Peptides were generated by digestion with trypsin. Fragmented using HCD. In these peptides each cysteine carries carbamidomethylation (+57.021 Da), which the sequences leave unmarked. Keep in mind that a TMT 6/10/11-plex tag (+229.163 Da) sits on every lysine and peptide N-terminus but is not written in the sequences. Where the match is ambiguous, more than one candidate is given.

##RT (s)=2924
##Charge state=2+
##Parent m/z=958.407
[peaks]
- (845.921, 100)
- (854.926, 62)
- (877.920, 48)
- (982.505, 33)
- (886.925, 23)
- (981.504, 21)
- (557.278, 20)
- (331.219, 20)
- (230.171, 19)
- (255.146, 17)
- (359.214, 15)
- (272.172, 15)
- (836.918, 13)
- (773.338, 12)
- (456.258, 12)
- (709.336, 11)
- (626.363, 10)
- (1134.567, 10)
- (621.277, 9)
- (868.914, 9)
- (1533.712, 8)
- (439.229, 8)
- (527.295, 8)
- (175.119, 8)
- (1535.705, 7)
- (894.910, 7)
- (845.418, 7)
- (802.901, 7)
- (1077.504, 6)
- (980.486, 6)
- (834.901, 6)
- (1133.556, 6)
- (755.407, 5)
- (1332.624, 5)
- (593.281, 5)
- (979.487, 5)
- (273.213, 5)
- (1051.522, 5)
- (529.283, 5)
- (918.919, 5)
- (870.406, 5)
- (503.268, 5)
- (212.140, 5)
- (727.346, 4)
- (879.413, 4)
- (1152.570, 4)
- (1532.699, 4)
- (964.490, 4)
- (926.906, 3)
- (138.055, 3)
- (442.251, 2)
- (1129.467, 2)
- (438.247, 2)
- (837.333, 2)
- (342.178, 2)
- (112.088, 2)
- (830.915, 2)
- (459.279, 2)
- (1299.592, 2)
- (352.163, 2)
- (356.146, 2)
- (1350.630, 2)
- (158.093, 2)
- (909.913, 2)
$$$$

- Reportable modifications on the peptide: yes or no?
  Yes, oxidation on M2, oxidation on M4 and phosphorylation on S5.

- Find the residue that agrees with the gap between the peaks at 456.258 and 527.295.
  Gap of 71.037 observed, consistent with residue mass 71.037 for alanine (A).

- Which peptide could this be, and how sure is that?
  * EM[Oxidation]DM[Oxidation]S[Phospho]PEEVAPSPR - very strong

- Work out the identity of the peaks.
  112.088 [imm R-NH3] | 158.093 [y1-NH3] | 175.119 [y1] | 230.171 [intact tag] | 255.146 [y2-NH3] | 272.172 [y2] | 331.219 [a1] | 342.178 [y3-NH3] | 356.146 [internal-PEE] | 359.214 [b1] | 438.247 [y4-H2O] | 439.229 [y4-NH3] | 442.251 [b2-CH4SO] | 456.258 [y4] | 527.295 [y5] | 557.278 [b3-CH4SO] | 593.281 [a3] | 621.277 [b3] | 626.363 [y6] | 755.407 [y7] | 837.333 [b5-H3PO4] | 981.504 [y9]

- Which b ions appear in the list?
  b1 and b3.

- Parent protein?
  E3 ubiquitin-protein ligase TRIM32 (Trim32, Q8CH72), residues 326 to 339.

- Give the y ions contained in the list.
  y1, y2, y4, y5, y6, y7 and y9.

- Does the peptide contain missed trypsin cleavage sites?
  Zero.